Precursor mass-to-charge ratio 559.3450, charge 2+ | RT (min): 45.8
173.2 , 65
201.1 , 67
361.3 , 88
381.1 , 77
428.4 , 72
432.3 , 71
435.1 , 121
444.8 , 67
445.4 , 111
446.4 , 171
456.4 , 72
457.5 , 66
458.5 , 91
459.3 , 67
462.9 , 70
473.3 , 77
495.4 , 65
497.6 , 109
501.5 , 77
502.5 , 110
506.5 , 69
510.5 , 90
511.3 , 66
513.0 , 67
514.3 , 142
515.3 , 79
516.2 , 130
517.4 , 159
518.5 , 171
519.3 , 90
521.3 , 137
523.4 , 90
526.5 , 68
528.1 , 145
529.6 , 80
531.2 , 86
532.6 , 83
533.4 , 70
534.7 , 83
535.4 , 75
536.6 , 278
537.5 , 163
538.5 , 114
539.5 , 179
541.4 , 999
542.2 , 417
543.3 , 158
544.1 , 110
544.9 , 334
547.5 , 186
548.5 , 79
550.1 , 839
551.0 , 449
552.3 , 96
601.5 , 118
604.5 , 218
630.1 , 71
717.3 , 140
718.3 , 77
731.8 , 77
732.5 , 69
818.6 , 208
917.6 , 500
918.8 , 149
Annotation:
  446.4 y4
  517.4 y5
  604.5 y6
  818.6 y8
  917.6 y9
  201.1 b2
  514.3 b5
  601.5 b6
  428.4 y4-H2O
  173.2 a2
  550.1 parent-H2O 2+
  918.8 y9 M+1
Sequences that fit: {"TVVTLSASLVK": "confident, 99%"}
Modifications: none; Chemical formula: C50H92N12O16; Monoisotopic mass: 1116.6754 Da; Explained intensity: 28%; Bond coverage: 5 of 10; Measured neutral mass: 1116.675 Da; Stretches of unproven order: T1-V2, T4-L5, S8-K11

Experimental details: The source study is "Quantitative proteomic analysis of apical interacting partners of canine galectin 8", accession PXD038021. Species of origin: Canis lupus familiaris. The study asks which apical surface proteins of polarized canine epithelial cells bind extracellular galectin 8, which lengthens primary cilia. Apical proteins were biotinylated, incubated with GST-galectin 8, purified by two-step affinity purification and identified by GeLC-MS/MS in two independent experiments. Experimental condition: treatment: GST-galectin 8 pull-down; extract: apical biotinylation and two-step affinity purification. Protease: trypsin. Note that the data were acquired on LTQ Orbitrap Elite with CID fragmentation. Fragment m/z values are accurate only to about 0.5.